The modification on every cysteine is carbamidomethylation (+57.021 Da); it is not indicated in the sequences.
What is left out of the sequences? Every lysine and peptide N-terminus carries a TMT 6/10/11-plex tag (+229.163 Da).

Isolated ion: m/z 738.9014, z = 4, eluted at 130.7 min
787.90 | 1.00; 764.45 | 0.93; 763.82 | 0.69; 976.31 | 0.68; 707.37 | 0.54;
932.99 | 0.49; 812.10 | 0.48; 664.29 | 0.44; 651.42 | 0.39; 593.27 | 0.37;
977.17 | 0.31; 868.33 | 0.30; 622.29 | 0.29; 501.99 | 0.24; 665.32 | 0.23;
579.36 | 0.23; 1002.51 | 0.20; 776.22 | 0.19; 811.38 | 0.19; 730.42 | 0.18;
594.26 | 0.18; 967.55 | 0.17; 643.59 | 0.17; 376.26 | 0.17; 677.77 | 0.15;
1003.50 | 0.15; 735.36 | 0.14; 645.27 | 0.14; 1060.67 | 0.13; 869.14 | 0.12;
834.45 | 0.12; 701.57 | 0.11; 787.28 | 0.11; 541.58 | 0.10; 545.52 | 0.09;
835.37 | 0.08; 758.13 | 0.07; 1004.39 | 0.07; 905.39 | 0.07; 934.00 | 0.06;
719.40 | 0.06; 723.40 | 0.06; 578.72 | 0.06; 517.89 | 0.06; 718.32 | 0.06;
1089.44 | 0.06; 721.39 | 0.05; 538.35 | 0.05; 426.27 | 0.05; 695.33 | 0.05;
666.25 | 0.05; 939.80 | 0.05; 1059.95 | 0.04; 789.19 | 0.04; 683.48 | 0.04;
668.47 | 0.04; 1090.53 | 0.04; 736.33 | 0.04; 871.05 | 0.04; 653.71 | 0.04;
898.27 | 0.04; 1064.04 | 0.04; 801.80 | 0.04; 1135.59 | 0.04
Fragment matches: y5 = 593.27, y6 = 664.29, y7 = 735.36, y8 = 834.45, y9 = 905.39, y10 = 1002.51, y10^2+ = 501.99, y11 = 1089.44, y11^2+ = 545.52, b7^2+ = 538.35, b9^2+ = 643.59, b12^2+ = 776.22, b13^2+ = 811.38, b14^2+ = 868.33, b15^2+ = 932.99, b16^2+ = 976.31, y7-17 = 718.32, y5 M+1 = 594.26, y6 M+1 = 665.32, y7 M+1 = 736.33, y10 M+1 = 1003.50, y11 M+1 = 1090.53
ID: SWPGYVRPLPPAAIESPAVAAPAYSR
Confidence: 90%
Competing matches: nothing close
Error: -3.2 ppm
Matched intensity: 38%
Cleavages seen: 12 of 25
Protein match: Heat shock protein beta-1 (HSPB1, P04792)
Protein's organism: Homo sapiens
Measured neutral mass: 2951.576 Da
Order not shown by the fragments: S1-R7, P8-L9, P10-A12, P22-R26

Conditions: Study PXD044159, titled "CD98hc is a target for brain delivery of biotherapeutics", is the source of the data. The specimen is from Homo sapiens. The protease here was trypsin. Fragmentation: CID; instrument: Orbitrap Fusion. Fragments were measured at unit resolution, so match them within 0.5 m/z.